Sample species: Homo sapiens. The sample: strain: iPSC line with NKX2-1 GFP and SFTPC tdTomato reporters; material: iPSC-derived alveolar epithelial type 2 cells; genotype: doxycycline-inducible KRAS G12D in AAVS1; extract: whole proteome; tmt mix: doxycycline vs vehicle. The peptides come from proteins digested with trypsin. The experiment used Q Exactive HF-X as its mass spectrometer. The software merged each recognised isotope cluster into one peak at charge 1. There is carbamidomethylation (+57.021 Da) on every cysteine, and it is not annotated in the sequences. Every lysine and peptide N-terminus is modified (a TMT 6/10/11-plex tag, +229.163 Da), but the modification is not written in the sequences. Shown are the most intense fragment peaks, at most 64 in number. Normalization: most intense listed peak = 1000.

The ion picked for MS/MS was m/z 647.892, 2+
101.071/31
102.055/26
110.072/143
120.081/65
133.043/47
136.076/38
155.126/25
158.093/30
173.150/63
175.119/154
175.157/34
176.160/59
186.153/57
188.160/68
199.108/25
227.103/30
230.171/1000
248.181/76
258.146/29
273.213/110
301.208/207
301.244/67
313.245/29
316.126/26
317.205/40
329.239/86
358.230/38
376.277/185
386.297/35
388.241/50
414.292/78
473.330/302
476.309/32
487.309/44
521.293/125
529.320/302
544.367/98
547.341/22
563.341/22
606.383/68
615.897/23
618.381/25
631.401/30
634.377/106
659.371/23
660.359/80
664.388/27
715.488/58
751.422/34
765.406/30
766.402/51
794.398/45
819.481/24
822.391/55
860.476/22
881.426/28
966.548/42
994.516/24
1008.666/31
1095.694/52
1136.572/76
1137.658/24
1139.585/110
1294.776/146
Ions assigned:
  376.277 y1 +K
  544.367 y3 +PA
  631.401 y4 +S
  819.481 y6 +ST
  966.548 y7 +F
  329.239 b1 +V
  476.309 b2 +F
  563.341 b3 +S
  664.388 b4 +T
  751.422 b5 +S
  301.244 a1
  1294.776 prec
  120.081 Imm-F
  230.171 tag ion
Proposed sequence: VFSTSPAK [0.90]
Modifications: only the fixed ones
Theoretical neutral mass: 1293.7698 Da
Matched intensity: 36%
Protein match: Calcium and integrin-binding protein 1 (CIB1, Q99828)
Species: Homo sapiens
Residues the ladder does not order: P6-A7